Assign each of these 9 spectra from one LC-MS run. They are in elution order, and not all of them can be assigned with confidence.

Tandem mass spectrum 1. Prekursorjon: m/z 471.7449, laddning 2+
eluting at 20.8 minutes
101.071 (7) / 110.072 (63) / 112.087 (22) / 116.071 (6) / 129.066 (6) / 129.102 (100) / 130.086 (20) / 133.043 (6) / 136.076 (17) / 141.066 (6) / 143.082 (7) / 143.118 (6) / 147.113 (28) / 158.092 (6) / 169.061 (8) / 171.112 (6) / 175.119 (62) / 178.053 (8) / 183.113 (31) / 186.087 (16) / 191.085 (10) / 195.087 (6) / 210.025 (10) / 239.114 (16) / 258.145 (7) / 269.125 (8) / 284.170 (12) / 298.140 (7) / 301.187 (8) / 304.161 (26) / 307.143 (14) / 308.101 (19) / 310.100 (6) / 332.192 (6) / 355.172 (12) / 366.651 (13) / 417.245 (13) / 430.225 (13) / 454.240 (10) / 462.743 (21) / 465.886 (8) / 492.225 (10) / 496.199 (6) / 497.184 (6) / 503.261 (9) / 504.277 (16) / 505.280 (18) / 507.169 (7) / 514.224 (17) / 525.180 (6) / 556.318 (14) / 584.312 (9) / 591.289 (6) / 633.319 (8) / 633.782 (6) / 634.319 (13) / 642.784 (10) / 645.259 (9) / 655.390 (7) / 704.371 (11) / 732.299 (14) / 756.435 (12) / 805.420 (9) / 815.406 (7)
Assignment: HTLVGQC(cam)K 0.99
Neutral mass: 941.475 Da
Specificity: one end was not made by the enzyme
Marked peaks:
101.071,imm. Q
110.072,imm. H
129.102,y1-H2O
130.086,y1-NH3
133.043,imm. C(cam)
147.113,y1
239.114,b2
307.143,y2
462.743,prec-H2O++
492.225,y4
591.289,y5
704.371,y6
805.420,y7

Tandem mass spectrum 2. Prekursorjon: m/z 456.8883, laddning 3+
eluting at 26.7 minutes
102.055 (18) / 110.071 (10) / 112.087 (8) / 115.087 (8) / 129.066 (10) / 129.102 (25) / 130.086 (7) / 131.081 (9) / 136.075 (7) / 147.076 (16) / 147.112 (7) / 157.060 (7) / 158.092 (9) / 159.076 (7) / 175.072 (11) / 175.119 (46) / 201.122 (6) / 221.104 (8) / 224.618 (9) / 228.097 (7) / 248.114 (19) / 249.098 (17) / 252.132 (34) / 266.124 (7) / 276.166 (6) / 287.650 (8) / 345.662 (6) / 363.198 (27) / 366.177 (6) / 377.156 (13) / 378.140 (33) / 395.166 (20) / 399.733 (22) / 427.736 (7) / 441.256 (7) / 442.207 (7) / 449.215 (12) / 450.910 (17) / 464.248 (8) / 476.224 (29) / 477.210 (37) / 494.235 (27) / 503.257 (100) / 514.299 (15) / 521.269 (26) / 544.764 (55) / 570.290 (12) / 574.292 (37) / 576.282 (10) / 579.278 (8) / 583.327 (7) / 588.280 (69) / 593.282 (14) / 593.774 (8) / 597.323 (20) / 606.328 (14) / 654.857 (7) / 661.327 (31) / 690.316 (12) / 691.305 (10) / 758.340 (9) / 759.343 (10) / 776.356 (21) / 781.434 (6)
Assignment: no peptide assigned
Neutral mass: 1367.643 Da

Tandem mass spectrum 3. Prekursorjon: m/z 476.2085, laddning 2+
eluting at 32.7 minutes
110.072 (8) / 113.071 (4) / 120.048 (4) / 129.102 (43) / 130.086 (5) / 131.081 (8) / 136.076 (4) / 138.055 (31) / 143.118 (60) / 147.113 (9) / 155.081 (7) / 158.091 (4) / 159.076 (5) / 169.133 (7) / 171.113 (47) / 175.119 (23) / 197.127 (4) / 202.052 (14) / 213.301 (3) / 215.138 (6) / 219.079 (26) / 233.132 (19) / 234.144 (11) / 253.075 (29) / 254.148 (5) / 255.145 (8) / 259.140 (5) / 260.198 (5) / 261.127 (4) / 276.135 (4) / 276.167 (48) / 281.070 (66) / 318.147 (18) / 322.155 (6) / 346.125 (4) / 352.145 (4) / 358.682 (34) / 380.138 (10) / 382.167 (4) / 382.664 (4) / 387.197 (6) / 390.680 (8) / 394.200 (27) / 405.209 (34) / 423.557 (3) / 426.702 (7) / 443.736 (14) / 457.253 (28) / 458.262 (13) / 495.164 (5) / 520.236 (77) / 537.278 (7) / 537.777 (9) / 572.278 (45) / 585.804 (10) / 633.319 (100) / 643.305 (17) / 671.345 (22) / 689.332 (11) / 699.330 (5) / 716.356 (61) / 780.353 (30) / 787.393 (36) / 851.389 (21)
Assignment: C(pyrocam)HVDGGAPR 0.60
Neutral mass: 950.402 Da
Marked peaks:
110.072,imm. H
158.091,y1-NH3
175.119,y1
253.075,a2
255.145,y2-NH3
281.070,b2
352.145,a3
380.138,b3
457.253,y5
495.164,b4
572.278,y6
671.345,y7

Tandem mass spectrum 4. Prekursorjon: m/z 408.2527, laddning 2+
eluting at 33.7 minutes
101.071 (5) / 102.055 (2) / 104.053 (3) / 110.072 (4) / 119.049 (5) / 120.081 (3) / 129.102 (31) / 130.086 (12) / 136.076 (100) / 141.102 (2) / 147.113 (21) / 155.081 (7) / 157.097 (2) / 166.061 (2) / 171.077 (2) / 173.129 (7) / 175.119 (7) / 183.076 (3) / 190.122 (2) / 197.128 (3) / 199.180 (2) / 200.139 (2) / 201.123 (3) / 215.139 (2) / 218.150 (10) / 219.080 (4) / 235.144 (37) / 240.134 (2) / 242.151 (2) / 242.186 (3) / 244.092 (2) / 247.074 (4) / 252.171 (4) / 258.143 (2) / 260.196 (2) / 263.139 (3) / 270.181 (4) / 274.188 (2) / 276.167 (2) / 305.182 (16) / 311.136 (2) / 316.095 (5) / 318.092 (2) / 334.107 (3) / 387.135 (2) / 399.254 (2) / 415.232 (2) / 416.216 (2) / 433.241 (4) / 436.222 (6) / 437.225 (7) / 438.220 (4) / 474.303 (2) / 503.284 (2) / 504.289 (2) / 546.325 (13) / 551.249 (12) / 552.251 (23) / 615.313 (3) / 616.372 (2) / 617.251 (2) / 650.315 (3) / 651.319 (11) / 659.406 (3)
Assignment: (fo)-KIIQSAK 0.60; K(fo)IIQSAK 0.25
Neutral mass: 814.491 Da
Marked peaks (top candidate):
101.071,imm. Q
129.102,a1
130.086,y1-NH3
147.113,y1
157.097,b1
200.139,y2-H2O
201.123,y2-NH3
218.150,y2
242.186,a2
252.171,b2-H2O
270.181,b2
305.182,y3
415.232,y4-H2O
416.216,y4-NH3
433.241,y4
546.325,y5
659.406,y6

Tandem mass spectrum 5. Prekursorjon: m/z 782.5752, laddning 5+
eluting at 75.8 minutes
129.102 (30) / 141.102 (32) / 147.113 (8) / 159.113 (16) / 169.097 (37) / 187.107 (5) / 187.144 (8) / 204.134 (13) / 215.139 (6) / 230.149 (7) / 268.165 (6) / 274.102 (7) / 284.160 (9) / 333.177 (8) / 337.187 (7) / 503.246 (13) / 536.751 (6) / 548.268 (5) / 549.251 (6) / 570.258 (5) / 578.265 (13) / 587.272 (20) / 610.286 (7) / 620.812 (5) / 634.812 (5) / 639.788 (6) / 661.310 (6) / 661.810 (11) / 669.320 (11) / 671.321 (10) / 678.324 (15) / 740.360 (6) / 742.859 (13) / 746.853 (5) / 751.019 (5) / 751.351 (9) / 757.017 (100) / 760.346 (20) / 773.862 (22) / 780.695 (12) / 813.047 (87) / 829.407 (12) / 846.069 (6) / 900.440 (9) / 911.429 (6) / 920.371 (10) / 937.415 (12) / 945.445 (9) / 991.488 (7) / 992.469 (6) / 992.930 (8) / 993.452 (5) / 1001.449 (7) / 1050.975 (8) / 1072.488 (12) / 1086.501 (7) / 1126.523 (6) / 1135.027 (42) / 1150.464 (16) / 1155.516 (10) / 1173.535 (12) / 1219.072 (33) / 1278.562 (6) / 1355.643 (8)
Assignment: TKGDTPASAAGDTLSVPAPAVQHEDTIKTEC(cam)PNTN(deam)EGK 0.50; TKGDTPASAAGDTLSVPAPAVQHEDTIKTEC(cam)PN(deam)TNEGK 0.45
Neutral mass: 3907.840 Da
Marked peaks (top candidate):
129.102,y1-H2O
141.102,internal-PA-CO
147.113,y1
169.097,internal-PA
187.107,y2-NH3
187.144,internal-TL-CO
204.134,y2
215.139,internal-TL
230.149,b2
268.165,internal-VPA
274.102,internal-GDT
284.160,internal-SVP
333.177,y3
337.187,internal-PAPA
503.246,b5
536.751,b12++
549.251,y5
578.265,b13-H2O++
587.272,b13++
634.812,b14-H2O++
639.788,y11++
678.324,b15-H2O++
740.360,b8-H2O
746.853,y13++
757.017,y20+++
760.346,y7
780.695,y21+++
813.047,y22+++
829.407,b9
846.069,y23+++
900.440,b10
920.371,y8
937.415,y16++
992.930,y17-NH3++
1001.449,y17++
1050.975,y18++
1072.488,b12
1086.501,y19++
1135.027,y20++
1150.464,y10
1155.516,b13-H2O
1173.535,b13
1219.072,y22++
1278.562,y11
1355.643,b15-H2O

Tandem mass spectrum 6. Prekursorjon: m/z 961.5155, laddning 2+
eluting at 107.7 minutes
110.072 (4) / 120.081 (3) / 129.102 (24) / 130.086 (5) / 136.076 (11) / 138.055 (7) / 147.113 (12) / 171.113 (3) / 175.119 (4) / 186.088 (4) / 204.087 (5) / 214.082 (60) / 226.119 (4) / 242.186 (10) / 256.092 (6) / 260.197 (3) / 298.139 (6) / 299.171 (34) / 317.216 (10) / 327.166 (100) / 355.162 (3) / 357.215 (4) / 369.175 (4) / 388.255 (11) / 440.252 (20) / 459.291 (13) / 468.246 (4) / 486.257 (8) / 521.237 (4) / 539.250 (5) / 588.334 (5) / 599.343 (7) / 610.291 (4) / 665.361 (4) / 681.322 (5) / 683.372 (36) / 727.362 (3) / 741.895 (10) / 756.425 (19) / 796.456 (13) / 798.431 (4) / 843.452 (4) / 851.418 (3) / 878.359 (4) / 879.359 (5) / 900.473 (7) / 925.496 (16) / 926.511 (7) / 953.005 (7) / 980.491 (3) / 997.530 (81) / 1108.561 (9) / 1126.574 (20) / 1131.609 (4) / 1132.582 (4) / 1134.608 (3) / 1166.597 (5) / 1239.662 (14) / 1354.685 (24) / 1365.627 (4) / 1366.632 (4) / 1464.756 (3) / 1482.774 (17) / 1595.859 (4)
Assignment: (fo)-GQIIKDIEPGSPAEAAGLK 0.90
Neutral mass: 1921.016 Da
Marked peaks:
129.102,y1-H2O
130.086,y1-NH3
147.113,y1
171.113,internal-GL
186.088,a2
214.082,b2
242.186,y2-H2O
260.197,y2
298.139,internal-PAE
299.171,a3
317.216,y3
327.166,b3
357.215,internal-IKD
369.175,internal-PAEA
388.255,y4
440.252,b4
459.291,y5
486.257,internal-KDIE
588.334,y6
665.361,b6-H2O
683.372,b6
741.895,y15++
756.425,y8
796.456,b7
798.431,y16++
843.452,y9
900.473,y10
925.496,b8
953.005,prec-NH3++
997.530,y11
1108.561,y12-H2O
1126.574,y12
1166.597,b11
1239.662,y13
1354.685,y14
1464.756,y15-H2O
1482.774,y15
1595.859,y16

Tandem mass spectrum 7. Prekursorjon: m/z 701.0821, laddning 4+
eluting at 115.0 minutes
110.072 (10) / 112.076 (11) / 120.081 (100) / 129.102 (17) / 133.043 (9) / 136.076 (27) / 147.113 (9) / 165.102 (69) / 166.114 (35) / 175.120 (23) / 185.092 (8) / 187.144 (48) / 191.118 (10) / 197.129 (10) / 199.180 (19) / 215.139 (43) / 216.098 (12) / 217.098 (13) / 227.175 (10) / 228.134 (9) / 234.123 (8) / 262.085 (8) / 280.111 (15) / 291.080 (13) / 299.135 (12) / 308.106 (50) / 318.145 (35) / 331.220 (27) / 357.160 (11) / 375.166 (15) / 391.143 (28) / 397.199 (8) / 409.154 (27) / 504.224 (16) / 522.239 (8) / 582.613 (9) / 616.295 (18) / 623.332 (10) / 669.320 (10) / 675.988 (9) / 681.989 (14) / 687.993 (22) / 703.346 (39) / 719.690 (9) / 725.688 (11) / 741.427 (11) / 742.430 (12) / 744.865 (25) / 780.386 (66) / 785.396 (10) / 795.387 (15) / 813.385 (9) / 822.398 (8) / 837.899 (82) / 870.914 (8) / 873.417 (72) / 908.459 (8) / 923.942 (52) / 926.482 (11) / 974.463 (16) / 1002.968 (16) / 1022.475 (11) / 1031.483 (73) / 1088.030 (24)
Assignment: unknown
Neutral mass: 2800.299 Da

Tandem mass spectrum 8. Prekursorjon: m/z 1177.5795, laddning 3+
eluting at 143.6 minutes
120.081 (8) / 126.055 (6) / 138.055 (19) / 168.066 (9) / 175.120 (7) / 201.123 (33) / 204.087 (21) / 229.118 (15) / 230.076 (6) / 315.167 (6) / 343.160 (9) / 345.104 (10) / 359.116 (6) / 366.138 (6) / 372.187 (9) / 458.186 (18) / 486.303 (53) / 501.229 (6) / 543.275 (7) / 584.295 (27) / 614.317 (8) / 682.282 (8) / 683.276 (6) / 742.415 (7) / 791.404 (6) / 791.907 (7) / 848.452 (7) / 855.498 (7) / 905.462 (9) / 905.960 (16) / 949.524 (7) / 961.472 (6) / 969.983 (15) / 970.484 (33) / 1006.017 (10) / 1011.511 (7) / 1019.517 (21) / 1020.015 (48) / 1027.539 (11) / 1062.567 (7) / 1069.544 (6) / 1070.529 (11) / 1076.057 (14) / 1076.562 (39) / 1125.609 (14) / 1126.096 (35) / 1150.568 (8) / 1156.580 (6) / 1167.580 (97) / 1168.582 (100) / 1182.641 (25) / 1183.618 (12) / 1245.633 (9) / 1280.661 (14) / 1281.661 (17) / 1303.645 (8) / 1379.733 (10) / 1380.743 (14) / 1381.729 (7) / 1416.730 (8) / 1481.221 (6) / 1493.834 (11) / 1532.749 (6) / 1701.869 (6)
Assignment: DIDGGIDQDIFDINQGLGLDLFEGDIKLEAN(-nh3)GK 0.40
Neutral mass: 3529.717 Da
Marked peaks:
120.081,imm. F
201.123,a2
229.118,b2
372.187,y4
458.186,b5
501.229,y5
614.317,y6
742.415,y7
855.498,y8
1027.539,y10
1156.580,y11
1303.645,y12
1416.730,y13
1701.869,y16

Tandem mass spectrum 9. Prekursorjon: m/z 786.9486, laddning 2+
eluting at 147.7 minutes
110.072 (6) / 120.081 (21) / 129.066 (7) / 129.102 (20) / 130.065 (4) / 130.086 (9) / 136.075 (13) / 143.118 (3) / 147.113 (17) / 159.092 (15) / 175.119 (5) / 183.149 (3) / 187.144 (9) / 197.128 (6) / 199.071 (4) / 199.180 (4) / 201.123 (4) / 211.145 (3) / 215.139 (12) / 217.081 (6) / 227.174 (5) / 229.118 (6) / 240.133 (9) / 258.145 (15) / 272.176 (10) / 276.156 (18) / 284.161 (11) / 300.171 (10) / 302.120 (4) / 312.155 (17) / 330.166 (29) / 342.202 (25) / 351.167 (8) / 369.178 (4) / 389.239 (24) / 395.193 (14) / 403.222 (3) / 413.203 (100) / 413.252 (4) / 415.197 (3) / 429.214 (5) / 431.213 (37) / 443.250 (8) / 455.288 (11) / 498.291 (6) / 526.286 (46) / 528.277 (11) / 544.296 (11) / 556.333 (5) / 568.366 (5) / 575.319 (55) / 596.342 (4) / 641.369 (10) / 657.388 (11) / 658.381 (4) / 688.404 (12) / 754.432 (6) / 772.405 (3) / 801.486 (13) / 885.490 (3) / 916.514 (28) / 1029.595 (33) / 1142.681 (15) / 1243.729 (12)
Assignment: (fo)-TSLTLLDLIWLEK 0.90
Neutral mass: 1571.883 Da
Marked peaks:
129.102,y1-H2O
130.086,y1-NH3
147.113,y1
159.092,imm. W
187.144,internal-LT-CO
197.128,internal-LT-H2O
199.071,b2-H2O
199.180,internal-LL-CO
201.123,internal-SL
215.139,internal-LT
217.081,b2
227.174,internal-LL
229.118,internal-LD
258.145,y2-H2O
272.176,internal-IW-CO
276.156,y2
300.171,internal-IW
312.155,b3-H2O
330.166,b3
342.202,internal-LLD
389.239,y3
403.222,a4
413.203,b4-H2O
413.252,internal-LIW
429.214,internal-WLE
431.213,b4
443.250,internal-TLLD
455.288,internal-LLDL
526.286,b5-H2O
528.277,internal-DLIW
544.296,b5
575.319,y4
657.388,b6
688.404,y5
772.405,b7
801.486,y6
885.490,b8
916.514,y7
1029.595,y8
1142.681,y9
1243.729,y10

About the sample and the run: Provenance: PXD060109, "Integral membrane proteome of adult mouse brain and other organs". The sample under study is from Mus musculus. Sample conditions: genotype: wild type; material: kidney; extract: integral membrane fraction (carbonate-extracted); time: adult. Proteins were subjected to digestion with trypsin.